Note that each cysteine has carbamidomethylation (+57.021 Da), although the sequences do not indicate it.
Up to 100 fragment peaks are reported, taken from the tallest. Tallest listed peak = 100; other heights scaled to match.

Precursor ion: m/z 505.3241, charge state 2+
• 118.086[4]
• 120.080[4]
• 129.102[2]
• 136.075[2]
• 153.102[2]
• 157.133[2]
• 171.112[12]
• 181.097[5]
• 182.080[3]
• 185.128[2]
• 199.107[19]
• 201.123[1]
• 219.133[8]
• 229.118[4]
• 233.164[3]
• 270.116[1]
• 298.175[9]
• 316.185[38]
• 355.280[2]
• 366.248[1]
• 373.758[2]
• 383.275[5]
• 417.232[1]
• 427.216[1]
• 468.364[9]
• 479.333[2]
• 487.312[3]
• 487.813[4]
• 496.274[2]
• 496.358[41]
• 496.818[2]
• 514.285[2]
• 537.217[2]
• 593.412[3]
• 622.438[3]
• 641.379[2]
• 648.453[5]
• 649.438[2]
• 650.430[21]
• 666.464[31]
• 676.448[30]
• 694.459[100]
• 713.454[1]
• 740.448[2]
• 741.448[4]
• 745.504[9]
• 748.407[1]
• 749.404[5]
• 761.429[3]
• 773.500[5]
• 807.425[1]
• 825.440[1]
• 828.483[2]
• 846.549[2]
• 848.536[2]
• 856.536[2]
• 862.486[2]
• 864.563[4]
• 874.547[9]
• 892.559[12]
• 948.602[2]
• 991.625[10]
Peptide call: RLLLPTPTV (0.99)
Formula: C47H84N12O12 | Calculated monoisotopic mass: 1008.6332 Da | Precursor mass error: +0.5 ppm | Explained intensity: 75% | Residues whose order the peaks leave open: R1-L2
Peak assignments:
y1	118.086
int. PT-CO	171.112
int. PT-H2O	181.097
int. PT	199.107
y2-H2O	201.123
y2	219.133
y3-H2O	298.175
y3	316.185
a3	355.280
b3-NH3	366.248
b3	383.275
y4	417.232
a4	468.364
b4-NH3	479.333
y5-H2O	496.274
b4	496.358
y5	514.285
b5	593.412
a6	666.464
b6-H2O	676.448
b6	694.459
y7	740.448
b7-H2O	773.500
a8	864.563
b8-H2O	874.547
b8	892.559

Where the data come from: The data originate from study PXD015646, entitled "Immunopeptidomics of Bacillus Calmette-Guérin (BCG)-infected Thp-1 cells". Experimental condition: organism: Homo sapiens infected with Mycobacterium bovis BCG; strain: THP-1; material: macrophage-like cells (PMA-differentiated); treatment: infection with BCG-GFP; extract: HLA class I-bound peptides (W6/32 immunoprecipitation); fraction: pooled odd HPLC fractions. The peptides were not produced by a protease digestion step. Instrument = Orbitrap Fusion Lumos.